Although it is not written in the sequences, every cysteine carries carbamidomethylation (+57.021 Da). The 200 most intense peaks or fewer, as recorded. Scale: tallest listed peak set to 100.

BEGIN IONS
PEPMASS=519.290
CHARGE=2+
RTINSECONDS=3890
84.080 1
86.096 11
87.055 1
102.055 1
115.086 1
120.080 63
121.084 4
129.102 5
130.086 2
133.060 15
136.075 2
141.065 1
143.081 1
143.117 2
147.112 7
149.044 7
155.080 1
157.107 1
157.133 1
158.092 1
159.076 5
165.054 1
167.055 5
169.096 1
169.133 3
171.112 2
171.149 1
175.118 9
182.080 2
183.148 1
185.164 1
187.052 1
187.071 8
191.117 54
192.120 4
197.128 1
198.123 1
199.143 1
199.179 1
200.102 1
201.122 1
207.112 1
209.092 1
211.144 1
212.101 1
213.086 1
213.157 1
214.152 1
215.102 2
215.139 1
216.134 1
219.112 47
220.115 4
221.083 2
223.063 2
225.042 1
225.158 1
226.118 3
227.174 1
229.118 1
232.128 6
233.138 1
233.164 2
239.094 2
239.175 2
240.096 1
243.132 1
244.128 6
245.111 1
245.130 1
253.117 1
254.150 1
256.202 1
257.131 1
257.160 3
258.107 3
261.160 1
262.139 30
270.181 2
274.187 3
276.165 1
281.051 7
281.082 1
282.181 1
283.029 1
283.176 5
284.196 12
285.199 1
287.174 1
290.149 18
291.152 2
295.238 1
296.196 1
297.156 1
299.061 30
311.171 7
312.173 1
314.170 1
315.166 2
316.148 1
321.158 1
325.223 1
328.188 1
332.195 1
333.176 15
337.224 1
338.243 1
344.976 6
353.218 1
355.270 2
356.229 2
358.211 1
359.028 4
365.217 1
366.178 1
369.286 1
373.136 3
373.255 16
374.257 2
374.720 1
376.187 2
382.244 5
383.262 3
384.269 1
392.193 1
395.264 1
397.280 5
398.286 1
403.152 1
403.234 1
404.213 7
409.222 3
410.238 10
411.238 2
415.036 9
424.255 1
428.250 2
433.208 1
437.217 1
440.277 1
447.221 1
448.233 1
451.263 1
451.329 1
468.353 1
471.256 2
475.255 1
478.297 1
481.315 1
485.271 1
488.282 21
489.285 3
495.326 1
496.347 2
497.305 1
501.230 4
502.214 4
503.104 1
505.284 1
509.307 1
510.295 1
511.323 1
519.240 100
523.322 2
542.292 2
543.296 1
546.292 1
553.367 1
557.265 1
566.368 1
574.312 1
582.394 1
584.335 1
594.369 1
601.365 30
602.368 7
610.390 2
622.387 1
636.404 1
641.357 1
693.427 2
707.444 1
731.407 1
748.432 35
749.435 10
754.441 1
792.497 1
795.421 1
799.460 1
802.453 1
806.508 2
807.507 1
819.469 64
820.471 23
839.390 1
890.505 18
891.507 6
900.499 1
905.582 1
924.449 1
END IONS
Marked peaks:
* 86.096 = imm L/I
* 120.080 = imm F
* 121.084 = imm F 13C
* 157.107 = y1-H2O
* 158.092 = y1-NH3
* 175.118 = y1
* 233.164 = a2
* 261.160 = b2
* 290.149 = y2
* 291.152 = y2 13C
* 376.187 = int(LFD)
* 437.217 = y3
* 471.256 = b4-NH3
* 475.255 = int(VLFD)
* 488.282 = b4
* 489.285 = b4 13C
* 510.295 = prec-H2O 2+
* 584.335 = b5-NH3
* 601.365 = b5
* 602.368 = b5 13C
* 731.407 = b6-NH3
* 748.432 = b6
* 749.435 = b6 13C
* 890.505 = y7
* 891.507 = y7 13C
Candidate sequences:
1) FLQVLFDR, good
Mods: none
Chemical formula: C50H76N12O12
Monoisotopic mass: 1036.5706 Da
Explained intensity: 27%
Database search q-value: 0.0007
Precursor neutral mass: 1036.565 Da

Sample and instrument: Peptides were generated by digestion with trypsin. Spectra from Orbitrap Fusion Lumos.